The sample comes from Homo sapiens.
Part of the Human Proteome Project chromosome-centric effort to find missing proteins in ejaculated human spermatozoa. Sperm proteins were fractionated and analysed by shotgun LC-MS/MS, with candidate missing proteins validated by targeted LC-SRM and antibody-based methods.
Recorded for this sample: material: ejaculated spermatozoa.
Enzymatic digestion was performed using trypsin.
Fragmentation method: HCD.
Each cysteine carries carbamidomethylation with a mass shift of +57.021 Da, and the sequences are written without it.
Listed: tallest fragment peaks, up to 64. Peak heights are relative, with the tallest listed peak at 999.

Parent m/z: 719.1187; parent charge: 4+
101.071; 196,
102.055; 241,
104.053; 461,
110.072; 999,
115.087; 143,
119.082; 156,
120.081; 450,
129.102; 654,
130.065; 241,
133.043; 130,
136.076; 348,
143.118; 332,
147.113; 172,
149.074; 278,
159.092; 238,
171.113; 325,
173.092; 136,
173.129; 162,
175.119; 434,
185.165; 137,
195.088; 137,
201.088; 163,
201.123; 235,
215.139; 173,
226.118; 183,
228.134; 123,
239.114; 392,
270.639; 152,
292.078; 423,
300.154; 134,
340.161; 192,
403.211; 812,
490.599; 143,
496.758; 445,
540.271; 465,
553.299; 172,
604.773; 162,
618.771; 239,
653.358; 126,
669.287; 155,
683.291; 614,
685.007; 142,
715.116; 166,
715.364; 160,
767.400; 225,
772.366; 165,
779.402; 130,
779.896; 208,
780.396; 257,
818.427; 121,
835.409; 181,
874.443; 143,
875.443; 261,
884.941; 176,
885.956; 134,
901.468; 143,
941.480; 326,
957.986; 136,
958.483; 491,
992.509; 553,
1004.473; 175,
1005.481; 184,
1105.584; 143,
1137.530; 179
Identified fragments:
ion	m/z
y1 +R	175.119
y3 +PM	403.211
y4 +H	540.271
y4++	270.639
y5 +I	653.358
y6 +N	767.400
y8 +PQ	992.509
y8++	496.758
y9 +L	1105.584
y9++	553.299
y12+++ +HQV	490.599
b2 +MC	292.078
b14++	835.409
b15++ +V	884.941
b16++ +L	941.480
PQN internal	340.161
Imm-Q	101.071
Imm-E	102.055
Imm-M	104.053
Imm-H	110.072
Imm-C(cam)	133.043
Call: MCLDKVQEVLSTHQVLPQNIHPMR, probability 0.90
Mods: only the fixed ones | Calculated monoisotopic mass: 2872.4510 Da | Bonds covered: 10 of 23 | Source protein: Cilia- and flagella-associated protein 53 (CFAP53, Q96M91) | Residues the ladder does not order: M1-C2, L3-T12, H13-Q14, P17-Q18, P22-M23